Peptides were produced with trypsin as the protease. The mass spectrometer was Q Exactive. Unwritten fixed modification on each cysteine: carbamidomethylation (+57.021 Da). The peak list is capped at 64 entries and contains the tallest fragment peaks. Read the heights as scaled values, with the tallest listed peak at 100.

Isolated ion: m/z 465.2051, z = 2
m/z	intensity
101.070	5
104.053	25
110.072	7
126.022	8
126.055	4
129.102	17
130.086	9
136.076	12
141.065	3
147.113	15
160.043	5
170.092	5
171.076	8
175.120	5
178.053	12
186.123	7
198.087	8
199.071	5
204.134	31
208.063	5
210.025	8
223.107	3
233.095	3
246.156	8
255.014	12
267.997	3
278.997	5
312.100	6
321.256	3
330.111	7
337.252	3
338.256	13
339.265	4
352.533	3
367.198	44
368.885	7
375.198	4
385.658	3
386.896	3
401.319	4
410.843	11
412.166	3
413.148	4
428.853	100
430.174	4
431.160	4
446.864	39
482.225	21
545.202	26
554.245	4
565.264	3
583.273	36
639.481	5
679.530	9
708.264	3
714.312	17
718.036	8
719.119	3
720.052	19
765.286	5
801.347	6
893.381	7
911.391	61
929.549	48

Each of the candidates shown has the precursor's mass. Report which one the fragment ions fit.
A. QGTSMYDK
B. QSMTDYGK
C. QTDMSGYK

Select B (QSMTDYGK).

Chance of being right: 99%
Assignments: {"a1": 101.070, "Imm-M": 104.053, "y1-H2O": 129.102, "y1-NH3": 130.086, "Imm-Y": 136.076, "y1": 147.113, "y2-H2O": 186.123, "b2-H2O": 198.087, "b2-NH3": 199.071, "y2": 204.134, "b3-NH3": 330.111, "y3": 367.198, "b4-H2O": 430.174, "b4-NH3": 431.160, "y4": 482.225, "b5-H2O": 545.202, "y5-H2O": 565.264, "y5": 583.273, "b6-H2O": 708.264, "y6": 714.312, "b7-H2O": 765.286, "y7": 801.347}